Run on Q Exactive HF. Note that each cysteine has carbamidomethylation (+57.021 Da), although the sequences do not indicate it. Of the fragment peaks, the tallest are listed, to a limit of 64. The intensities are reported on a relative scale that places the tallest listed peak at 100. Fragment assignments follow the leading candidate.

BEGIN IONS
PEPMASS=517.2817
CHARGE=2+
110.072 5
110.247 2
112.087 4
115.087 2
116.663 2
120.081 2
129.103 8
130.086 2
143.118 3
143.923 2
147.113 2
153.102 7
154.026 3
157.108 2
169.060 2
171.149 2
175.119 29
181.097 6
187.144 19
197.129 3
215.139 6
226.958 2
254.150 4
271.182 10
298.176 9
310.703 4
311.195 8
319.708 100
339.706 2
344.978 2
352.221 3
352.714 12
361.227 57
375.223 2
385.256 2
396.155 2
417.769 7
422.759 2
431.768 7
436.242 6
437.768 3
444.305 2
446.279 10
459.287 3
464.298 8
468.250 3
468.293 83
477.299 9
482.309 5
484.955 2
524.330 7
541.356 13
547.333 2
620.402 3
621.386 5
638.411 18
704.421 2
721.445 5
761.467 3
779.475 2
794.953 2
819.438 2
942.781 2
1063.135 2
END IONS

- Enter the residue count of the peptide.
  8 residues in total.

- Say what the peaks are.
  y1 175.119 | y3 444.305 | y4 541.356 | y4²⁺ 271.182 | y5 638.411 | y5²⁺ 319.708 | b2 215.139 | b3 396.155 | y1-H2O 157.108 | y4-NH3 524.330 | y5-NH3 621.386 | y5-NH3²⁺ 311.195 | y6-H3PO4 721.445 | y6-H3PO4²⁺ 361.227 | y7-H3PO4²⁺ 417.769 | b2-H2O 197.129 | b3-H3PO4 298.176 | b7-H3PO4 761.467 | a2 187.144 | precursor-H3PO4²⁺ 468.293 | int(PPLR) 464.298 | imm R-NH3 112.087

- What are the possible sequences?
  * TLT[Phospho]PPLRR [0.99]

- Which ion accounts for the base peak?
  The ion y5²⁺ accounts for m/z 319.708: the last 5 residues (PPLRR), charge 2+.